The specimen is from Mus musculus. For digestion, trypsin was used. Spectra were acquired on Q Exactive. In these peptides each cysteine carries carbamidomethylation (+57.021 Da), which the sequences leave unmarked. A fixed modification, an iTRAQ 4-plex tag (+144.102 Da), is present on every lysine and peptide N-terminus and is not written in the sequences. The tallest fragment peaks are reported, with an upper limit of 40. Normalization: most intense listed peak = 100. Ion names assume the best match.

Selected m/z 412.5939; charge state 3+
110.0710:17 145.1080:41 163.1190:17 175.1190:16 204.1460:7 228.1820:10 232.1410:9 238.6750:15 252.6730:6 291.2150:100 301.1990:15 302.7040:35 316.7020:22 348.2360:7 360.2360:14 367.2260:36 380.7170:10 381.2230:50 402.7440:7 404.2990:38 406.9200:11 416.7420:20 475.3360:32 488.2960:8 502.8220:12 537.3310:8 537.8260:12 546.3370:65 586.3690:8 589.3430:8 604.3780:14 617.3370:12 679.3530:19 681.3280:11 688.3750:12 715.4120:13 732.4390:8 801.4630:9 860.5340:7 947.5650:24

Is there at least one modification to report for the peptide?
The answer is no.

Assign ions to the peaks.
  291.2150 y_1
  381.2230 b_4(2+)
  145.1080 whole tag
  404.2990 y_2
  475.3360 y_3
  316.7020 b_3(2+)
  416.7420 b_5(2+)
  604.3780 y_4
  715.4120 y_5-NH3
  502.8220 y_6(2+)
  406.9200 precursor-NH3(3+)
  232.1410 b_1
  586.3690 y_4-H2O
  732.4390 y_5
  204.1460 a_1
  252.6730 b_2(2+)

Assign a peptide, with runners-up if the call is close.
1) SKQEALK (prob. 0.99)

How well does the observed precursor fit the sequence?
That is an error of -1.0 ppm, since the calculated m/z is 412.5943.